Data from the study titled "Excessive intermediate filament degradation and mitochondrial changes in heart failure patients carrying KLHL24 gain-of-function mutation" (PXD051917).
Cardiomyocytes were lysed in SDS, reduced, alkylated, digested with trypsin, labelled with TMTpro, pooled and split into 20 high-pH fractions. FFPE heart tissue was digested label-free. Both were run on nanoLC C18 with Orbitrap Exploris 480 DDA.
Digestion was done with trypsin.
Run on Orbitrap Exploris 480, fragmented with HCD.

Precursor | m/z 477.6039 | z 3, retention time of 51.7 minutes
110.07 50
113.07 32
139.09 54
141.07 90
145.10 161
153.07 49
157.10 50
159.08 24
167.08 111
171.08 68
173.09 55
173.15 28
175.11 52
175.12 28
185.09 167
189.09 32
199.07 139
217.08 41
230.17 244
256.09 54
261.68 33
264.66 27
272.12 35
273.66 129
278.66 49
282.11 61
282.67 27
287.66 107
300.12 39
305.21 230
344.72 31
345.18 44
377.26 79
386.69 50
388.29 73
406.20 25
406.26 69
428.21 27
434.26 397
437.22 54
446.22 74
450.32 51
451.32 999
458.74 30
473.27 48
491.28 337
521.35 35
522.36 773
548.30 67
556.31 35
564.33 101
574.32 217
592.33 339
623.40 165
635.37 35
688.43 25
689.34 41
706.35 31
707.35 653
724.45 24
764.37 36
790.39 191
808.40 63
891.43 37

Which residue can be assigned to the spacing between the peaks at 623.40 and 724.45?
Gap 101.05: threonine (T), residue mass 101.05.

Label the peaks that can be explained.
451.32: y1 | 522.36: y2 | 261.68: y2++ | 623.40: y3 | 724.45: y4 | 434.26: b1 | 491.28: b2 | 592.33: b3 | 707.35: b4 | 808.40: b5 | 473.27: b2-H2O | 574.32: b3-H2O | 689.34: b4-H2O | 790.39: b5-H2O | 891.43: b6-H2O | 406.26: a1 | 564.33: a3 | 141.07: int(GT-H2O) | 145.10: int(TA-CO) | 159.08: int(GT) | 173.09: int(TA) | 189.09: int(TD-CO) | 199.07: int(TD-H2O) | 217.08: int(TD) | 305.21: tag ion

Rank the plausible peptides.
(tmtpro)-EGTDTTAK(tmtpro)
Confidence: 0.99